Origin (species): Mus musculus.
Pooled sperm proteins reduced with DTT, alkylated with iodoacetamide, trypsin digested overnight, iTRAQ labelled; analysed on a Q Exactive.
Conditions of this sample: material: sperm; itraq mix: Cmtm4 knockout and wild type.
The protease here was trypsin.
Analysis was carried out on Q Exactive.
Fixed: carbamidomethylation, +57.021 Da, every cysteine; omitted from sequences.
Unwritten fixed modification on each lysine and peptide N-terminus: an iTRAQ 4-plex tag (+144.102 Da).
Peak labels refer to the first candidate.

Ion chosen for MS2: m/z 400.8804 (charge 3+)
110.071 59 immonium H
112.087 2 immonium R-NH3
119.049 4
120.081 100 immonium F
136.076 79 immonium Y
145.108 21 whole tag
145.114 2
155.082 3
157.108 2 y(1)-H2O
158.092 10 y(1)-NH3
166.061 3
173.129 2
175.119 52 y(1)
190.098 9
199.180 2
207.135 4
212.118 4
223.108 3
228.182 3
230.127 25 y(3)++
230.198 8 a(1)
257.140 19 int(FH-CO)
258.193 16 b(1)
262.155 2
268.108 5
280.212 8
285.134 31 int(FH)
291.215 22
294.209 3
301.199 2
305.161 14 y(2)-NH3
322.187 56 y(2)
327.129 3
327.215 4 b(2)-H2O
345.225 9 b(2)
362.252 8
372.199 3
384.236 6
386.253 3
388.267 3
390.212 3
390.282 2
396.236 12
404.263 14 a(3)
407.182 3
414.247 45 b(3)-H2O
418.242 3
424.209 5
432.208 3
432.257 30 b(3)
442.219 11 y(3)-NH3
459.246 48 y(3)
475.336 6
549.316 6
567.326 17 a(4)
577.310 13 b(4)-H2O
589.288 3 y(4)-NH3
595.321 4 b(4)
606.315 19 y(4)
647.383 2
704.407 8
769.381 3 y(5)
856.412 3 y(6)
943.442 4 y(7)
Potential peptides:
1) LSSYFHFR 99%
Mods: only the fixed ones
Molecular formula: C55[13C]3H81N14[15N]O13
Calculated mass: 1199.6209 Da
Explained intensity: 82%
Bonds covered: 7 of 7
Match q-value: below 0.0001
Source protein: Radial spoke head protein 9 homolog (Rsph9, Q9D9V4)